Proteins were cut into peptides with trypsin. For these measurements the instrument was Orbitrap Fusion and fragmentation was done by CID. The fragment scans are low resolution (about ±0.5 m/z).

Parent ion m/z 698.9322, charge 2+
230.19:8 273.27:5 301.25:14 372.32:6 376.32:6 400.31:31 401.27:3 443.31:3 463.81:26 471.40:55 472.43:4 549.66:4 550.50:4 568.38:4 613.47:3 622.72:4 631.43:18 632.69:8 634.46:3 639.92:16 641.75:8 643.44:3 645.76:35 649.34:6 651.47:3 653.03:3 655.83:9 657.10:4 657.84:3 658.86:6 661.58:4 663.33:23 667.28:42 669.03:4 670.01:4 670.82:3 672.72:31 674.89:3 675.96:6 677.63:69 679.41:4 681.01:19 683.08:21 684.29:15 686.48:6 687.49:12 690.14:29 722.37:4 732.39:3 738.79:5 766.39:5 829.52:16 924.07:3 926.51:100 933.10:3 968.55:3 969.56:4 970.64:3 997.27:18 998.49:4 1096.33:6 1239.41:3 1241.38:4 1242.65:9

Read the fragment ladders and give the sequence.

The precursor has m/z 698.9322 and charge 2+, which gives a neutral mass of 1395.850 Da.

y-ion series, C-terminus onward, starting at 19.018 (water plus a proton):
y1 376.32: +357.30 = K(+229.16)
y? 631.43: +255.11 = a gap consistent with R + V
y? 732.39: +100.96 = T
y? 829.52: +97.13 = P
y? 926.51: +96.99 = P
From the last y ion up to MH+: 470.35 = a gap consistent with L/I + Q, after taking off the terminal +229.16

b ladder, starting at 1.007 for a proton, read from the N-terminus:
b1 301.25: +300.24 = A with the terminal +229.16
b2 400.31: +99.06 = V
b3 471.40: +71.09 = A
b4 568.38: +96.98 = P
b6 766.39: +198.01 = a gap consistent with P + T, or V + V

Together the steps give [+229.1629]-AVAPPT<255.11>K[+229.1629], with each open stretch written as its mass.

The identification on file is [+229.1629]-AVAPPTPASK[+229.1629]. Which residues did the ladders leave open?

255.11: PAS, 255.122 by calculation
The whole peptide comes to 1395.849 Da, against 1395.850 measured.

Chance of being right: 0.99
Explained peaks: y7 at 926.51; b3 at 471.40; b2 at 400.31; precursor-18(2+) at 690.14; y7(2+) at 463.81; y4 at 631.43; y6 at 829.52; b1 at 301.25; a2 at 372.32; y1 at 376.32; b6 at 766.39; a1 at 273.27; b4 at 568.38; b3 isotope at 472.43; b4-18 at 550.50; y5 at 732.39; b2 isotope at 401.27; a3 at 443.31; y4-18 at 613.47